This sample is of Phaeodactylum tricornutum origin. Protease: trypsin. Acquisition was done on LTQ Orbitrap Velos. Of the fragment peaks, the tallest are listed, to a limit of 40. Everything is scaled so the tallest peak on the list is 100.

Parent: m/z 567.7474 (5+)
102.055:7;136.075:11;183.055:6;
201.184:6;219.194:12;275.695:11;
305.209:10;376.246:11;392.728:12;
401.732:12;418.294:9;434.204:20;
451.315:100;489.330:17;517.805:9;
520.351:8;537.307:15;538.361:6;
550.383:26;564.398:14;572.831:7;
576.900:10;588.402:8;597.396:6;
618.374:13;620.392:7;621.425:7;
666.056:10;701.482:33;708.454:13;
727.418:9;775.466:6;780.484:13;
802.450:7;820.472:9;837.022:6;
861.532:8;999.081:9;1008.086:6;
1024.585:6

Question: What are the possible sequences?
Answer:
1. (+304.21)-AIETTLTGALFQRPPLISAVK(+304.21) (0.99)

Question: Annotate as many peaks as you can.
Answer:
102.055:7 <immonium E>;136.075:11 <?>;183.055:6 <?>;
201.184:6 <?>;219.194:12 <?>;275.695:11 <y2++>;
305.209:10 <cleaved tag>;376.246:11 <b1>;392.728:12 <?>;
401.732:12 <?>;418.294:9 <?>;434.204:20 <?>;
451.315:100 <y1>;489.330:17 <b2>;517.805:9 <?>;
520.351:8 <?>;537.307:15 <?>;538.361:6 <?>;
550.383:26 <y2>;564.398:14 <?>;572.831:7 <?>;
576.900:10 <?>;588.402:8 <?>;597.396:6 <?>;
618.374:13 <b3>;620.392:7 <?>;621.425:7 <y3>;
666.056:10 <?>;701.482:33 <?>;708.454:13 <y4>;
727.418:9 <?>;775.466:6 <?>;780.484:13 <y11++>;
802.450:7 <b5-H2O>;820.472:9 <b5>;837.022:6 <y12++>;
861.532:8 <?>;999.081:9 <b16-NH3++>;1008.086:6 <?>;
1024.585:6 <?>

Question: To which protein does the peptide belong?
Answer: Uncharacterized protein (PHATRDRAFT_20773, B7G130), residues 162 to 182.

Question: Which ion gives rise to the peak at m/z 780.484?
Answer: For m/z 780.484, the assignment is y11++: the last 11 residues (FQRPPLISAVK), charge 2+.

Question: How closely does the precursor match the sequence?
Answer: Against the calculated m/z of 567.7451, the error is +4.1 ppm.

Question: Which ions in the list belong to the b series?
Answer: b1, b2, b3 and b5.